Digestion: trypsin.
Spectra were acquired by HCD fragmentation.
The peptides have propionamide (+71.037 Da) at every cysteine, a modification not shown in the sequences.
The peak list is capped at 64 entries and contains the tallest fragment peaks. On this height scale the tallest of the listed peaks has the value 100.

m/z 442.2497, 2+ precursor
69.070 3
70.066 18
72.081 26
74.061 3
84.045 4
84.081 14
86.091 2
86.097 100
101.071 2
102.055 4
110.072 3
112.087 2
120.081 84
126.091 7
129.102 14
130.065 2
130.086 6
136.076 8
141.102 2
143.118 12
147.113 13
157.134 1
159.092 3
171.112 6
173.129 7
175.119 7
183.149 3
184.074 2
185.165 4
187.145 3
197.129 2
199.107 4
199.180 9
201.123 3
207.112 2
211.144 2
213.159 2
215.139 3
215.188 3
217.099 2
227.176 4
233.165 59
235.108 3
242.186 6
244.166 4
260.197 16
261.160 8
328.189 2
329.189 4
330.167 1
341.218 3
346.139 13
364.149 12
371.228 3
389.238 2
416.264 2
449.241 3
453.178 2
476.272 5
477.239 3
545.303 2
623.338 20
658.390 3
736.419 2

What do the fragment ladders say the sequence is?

With m/z 442.2497 and charge 2+, the precursor has a neutral mass of 882.485 Da.

y series, read from the C-terminus, beginning at water plus a proton (19.018):
y1 147.113: +128.095 = K
y2 260.197: +113.084 = L/I
y3 389.238: +129.041 = E
y4 476.272: +87.034 = S
y5 623.338: +147.066 = F
y6 736.419: +113.081 = L/I
Difference between MH+ and the last y ion: 147.07 = F

The peptide assignment is FIFSEIK, for which the calculated mass is 882.485 Da. These steps cannot tell L from I.

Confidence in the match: 0.99
Explained peaks: 147.113 y(1)+, 260.197 y(2)+, 389.238 y(3)+, 476.272 y(4)+, 623.338 y(5)+, 736.419 y(6)+, 261.160 b(2)+, 129.102 y(1)-H2O+, 130.086 y(1)-NH3+, 242.186 y(2)-H2O+, 371.228 y(3)-H2O+, 233.165 a(2)+, 207.112 int(FS-CO), 217.099 int(FS-H2O), 235.108 int(FS), 330.167 int(SEI), 346.139 int(FSE-H2O), 364.149 int(FSE), 84.045 imm(E-H2O), 84.081 imm(K-NH3), 86.097 imm(L/I), 102.055 imm(E), 120.081 imm(F)